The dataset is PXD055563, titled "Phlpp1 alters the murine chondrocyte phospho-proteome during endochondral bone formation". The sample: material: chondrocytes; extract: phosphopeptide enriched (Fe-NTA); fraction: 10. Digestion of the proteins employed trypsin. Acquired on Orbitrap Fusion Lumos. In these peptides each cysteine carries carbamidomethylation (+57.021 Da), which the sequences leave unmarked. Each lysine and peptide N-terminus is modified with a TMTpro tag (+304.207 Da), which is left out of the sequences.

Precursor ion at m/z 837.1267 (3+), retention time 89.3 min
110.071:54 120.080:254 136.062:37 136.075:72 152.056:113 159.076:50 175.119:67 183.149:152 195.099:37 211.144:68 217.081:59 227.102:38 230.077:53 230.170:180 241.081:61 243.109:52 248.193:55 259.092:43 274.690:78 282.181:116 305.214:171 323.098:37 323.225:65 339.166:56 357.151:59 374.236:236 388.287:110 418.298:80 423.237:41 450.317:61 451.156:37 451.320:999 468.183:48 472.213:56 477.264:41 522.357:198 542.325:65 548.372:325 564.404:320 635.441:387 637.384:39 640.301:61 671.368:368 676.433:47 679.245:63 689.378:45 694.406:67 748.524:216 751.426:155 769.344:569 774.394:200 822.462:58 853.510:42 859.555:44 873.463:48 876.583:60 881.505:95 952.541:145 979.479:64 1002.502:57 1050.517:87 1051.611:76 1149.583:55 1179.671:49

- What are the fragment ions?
  y1 +K	451.320
y2 +L	564.404
y3 +A	635.441
y4 +L	748.524
y5 +Q	876.583
b1 +S[+79.9663]	472.213
b3 +PA	640.301
b4 +E	769.344
b6 +PI	979.479
b7 +A	1050.517
b8 +V	1149.583
y5-NH3	859.555
b3-H3PO4	542.325
b4-H3PO4	671.368
b6-H3PO4	881.505
b7-H3PO4	952.541
b8-H3PO4	1051.611
b9-H3PO4	1179.671
int(PI-CO)	183.149
int(PI)	211.144
int(EP)	227.102
int(QN)	243.109
int(PIA)	282.181
int(QNN)	357.151
intact tag	305.214

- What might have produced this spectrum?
  S[+79.9663]PAEPIAVQNNQQLALK
Estimated confidence: confident

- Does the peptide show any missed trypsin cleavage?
  It has none.

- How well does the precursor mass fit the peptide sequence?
  Compared with the calculated m/z (837.1272), the error amounts to -0.6 ppm.